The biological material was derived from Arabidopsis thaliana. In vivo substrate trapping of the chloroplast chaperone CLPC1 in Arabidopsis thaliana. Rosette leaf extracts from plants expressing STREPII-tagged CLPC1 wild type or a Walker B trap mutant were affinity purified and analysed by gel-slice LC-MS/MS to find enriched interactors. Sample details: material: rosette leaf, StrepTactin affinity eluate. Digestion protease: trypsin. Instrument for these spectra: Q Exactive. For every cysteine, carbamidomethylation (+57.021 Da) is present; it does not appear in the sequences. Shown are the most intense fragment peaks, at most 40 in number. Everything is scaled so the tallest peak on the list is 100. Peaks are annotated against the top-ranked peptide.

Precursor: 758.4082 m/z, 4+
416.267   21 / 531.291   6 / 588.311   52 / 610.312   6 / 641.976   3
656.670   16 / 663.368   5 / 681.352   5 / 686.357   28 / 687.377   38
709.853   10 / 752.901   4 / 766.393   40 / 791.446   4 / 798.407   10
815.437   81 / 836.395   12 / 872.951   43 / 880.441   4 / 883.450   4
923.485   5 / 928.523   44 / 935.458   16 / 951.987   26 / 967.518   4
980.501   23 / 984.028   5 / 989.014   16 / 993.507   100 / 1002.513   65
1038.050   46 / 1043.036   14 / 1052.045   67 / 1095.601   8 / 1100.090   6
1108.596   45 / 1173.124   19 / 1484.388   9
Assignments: y4 = 416.267, y5 +D = 531.291, y6 +G = 588.311, y7 +V = 687.377, y8 +Q = 815.437, y9 +L = 928.523, b11(2+) = 709.853, b12(2+) +I = 766.393, b14(2+) +VN = 872.951, b15(2+) +T = 923.485, b16(2+) +G = 951.987, b17(2+) +T = 1002.513, b18(2+) +V = 1052.045, b19(2+) +L = 1108.596, y8-NH3 = 798.407, b17-H2O(2+) = 993.507, b18-H2O(2+) = 1043.036, b19-NH3(2+) = 1100.090
Top candidate: ERIEQYNREVTIVNTGTVLQVGDGIAR [fairly confident]
Modified residues: none | Formula: C129H216N40O44 | Mass error: +4.7 ppm | Share of listed intensity explained: 74% | Cleavages seen: 12 of 26 | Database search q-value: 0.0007 | Measured neutral mass: 3029.604 Da | Order not shown by the fragments: E1-T11, V13-N14, G24-R27